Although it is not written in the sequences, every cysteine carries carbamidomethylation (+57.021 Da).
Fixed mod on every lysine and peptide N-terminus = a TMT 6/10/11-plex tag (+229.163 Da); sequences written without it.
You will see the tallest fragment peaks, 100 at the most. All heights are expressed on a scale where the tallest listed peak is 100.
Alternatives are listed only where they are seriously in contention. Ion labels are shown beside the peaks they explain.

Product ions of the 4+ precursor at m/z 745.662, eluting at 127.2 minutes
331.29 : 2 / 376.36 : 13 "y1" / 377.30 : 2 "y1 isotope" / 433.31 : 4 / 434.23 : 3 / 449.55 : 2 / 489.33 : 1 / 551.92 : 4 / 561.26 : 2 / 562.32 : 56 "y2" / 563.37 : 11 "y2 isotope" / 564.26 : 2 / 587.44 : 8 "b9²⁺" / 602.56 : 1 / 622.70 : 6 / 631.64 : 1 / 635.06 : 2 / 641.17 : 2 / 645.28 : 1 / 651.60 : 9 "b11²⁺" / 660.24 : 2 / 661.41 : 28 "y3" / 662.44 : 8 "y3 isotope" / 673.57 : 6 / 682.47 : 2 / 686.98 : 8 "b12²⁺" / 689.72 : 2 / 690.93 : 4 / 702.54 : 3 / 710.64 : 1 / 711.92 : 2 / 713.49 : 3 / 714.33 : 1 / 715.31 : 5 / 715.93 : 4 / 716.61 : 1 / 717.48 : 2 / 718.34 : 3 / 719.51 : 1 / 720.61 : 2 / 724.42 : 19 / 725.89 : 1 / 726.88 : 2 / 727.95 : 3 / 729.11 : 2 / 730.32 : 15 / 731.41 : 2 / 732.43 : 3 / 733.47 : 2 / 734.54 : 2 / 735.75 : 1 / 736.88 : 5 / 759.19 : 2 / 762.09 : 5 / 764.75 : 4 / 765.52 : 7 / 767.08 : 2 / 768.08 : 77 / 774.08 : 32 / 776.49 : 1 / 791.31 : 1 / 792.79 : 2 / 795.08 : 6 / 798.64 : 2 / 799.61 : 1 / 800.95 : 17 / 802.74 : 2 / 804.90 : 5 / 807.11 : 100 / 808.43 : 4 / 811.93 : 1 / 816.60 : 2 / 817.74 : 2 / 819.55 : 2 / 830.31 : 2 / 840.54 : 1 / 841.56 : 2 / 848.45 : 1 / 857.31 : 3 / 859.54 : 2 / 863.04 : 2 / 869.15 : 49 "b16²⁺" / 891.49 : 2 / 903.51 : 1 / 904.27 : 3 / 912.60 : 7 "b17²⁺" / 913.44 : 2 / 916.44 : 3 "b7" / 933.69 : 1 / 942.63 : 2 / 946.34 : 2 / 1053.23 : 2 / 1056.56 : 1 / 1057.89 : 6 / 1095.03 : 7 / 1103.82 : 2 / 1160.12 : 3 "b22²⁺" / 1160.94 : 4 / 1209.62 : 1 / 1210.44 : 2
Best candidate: AGQMVTVWAAGAGVAHSPPSTLVWK
Match confidence: confident
PTMs: only the fixed ones
Chemical formula: C131[13C]8H217N33[15N]2O35S
Calculated monoisotopic mass: 2978.6206 Da
Cleavages seen: 9 of 24
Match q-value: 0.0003
Protein: Lamin-B2 (LMNB2, Q03252)
Protein positions: 525-549
Order taken from the database: A1-V7, W8-A9, A10-G11, G13-H16, P18-L22

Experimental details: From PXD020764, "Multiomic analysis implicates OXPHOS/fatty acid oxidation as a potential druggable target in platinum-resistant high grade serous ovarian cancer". Species sampled: Homo sapiens. Conditions of this sample: material: cells; health: high grade serous ovarian cancer; extract: acetyl-lysine peptide enrichment (acetylome); multiplexed conditions: cell line pairs (platinum-sensitive and resistant), carboplatin 8 h, 24 h or vehicle, plus bridge channel. Enzyme: trypsin. Which instrument and fragmentation? Orbitrap Fusion and CID. The fragment scans are low resolution (about ±0.5 m/z).